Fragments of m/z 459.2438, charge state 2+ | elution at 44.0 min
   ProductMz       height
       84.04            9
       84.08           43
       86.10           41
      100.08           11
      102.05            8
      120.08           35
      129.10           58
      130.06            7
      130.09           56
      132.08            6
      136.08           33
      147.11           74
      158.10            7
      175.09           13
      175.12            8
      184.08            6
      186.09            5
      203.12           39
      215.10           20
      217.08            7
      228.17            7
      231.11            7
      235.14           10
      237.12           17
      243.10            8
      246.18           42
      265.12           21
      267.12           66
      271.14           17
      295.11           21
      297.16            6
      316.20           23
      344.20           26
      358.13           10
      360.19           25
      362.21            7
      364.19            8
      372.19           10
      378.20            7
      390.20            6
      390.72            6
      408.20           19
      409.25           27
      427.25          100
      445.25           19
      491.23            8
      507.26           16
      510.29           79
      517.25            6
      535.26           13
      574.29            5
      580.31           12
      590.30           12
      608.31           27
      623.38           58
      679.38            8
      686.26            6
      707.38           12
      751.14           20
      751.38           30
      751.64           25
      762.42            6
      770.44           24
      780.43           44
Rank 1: M(+15.99)FITYVK
Est. probability: 0.99
Also possible: none in contention
Theoretical neutral mass: 916.4728 Da; Mass error: +0.2 ppm; Bonds covered: 6 of 6; Precursor neutral mass: 916.473 Da
Labelled peaks:
* 427.25 = parent-CH4SO++
* 510.29 = y4
* 147.11 = y1
* 267.12 = a2
* 129.10 = y1-H2O
* 623.38 = y5
* 130.09 = y1-NH3
* 84.08 = K-NH3 immonium
* 246.18 = y2
* 86.10 = L/I immonium
* 120.08 = F immonium
* 136.08 = Y immonium
* 608.31 = b5-CH4SO
* 409.25 = y3
* 344.20 = b3-CH4SO
* 360.19 = internal ITY-H2O
* 770.44 = y6
* 265.12 = internal TY
* 295.11 = b2
* 408.20 = b3
* 445.25 = b4-CH4SO
* 237.12 = internal TY-CO
* 707.38 = b6-CH4SO
* 491.23 = b4-H2O
* 364.19 = internal TYV
* 378.20 = internal ITY
* 231.11 = b2-CH4SO
* 362.21 = internal FIT
* 228.17 = y2-H2O

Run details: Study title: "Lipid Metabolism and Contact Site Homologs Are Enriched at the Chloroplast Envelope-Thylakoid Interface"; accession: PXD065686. Sample organism: Lathyrus oleraceus. The sample: material: chloroplast membrane fraction; extract: sucrose gradient membrane fraction, in-gel tryptic digest. Digestion of the proteins employed trypsin. MS used: Orbitrap Eclipse.